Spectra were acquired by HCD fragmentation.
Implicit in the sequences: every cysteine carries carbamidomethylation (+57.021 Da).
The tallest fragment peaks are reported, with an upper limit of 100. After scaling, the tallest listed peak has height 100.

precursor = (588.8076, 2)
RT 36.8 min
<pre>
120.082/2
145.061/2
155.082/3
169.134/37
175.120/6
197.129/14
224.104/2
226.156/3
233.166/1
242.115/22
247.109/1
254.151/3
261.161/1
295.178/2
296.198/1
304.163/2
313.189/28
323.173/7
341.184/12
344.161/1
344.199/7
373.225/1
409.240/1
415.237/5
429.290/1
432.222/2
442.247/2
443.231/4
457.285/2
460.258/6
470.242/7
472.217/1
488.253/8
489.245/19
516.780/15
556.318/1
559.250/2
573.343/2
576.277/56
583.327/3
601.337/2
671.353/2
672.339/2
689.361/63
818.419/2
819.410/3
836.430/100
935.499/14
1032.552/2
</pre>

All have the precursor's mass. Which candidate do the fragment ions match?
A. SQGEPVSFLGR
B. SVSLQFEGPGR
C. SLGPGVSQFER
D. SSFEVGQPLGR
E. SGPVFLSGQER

The answer is E. Ion matches (b and y): 1 for A, 1 for B, 2 for C, 1 for D and 15 for E.

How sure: near certain, 99%
Fragment ions: 836.430 = y7 | 689.361 = y6 | 576.277 = y5 | 169.134 = internal PV-28 | 313.189 = a4 | 242.115 = b3 | 489.245 = y4 | 516.780 = y9(2+) | 197.129 = internal PV | 935.499 = y8 | 341.184 = b4 | 488.253 = b5 | 470.242 = b5-18 | 323.173 = b4-18 | 344.199 = internal PVF | 460.258 = a5 | 175.120 = y1 | 254.151 = internal GPV | 155.082 = internal GP | 583.327 = b6-18 | 819.410 = y7-17 | 818.419 = y7-18 | 224.104 = b3-18 | 1032.552 = y9 | 559.250 = y5-17 | 601.337 = b6 | 573.343 = a6 | 304.163 = y2 | 672.339 = y6-17 | 671.353 = y6-18 | 457.285 = internal PVFL | 432.222 = y3 | 145.061 = b2 | 120.082 = immonium F | 233.166 = internal FL-28 | 261.161 = internal FL | 472.217 = y4-17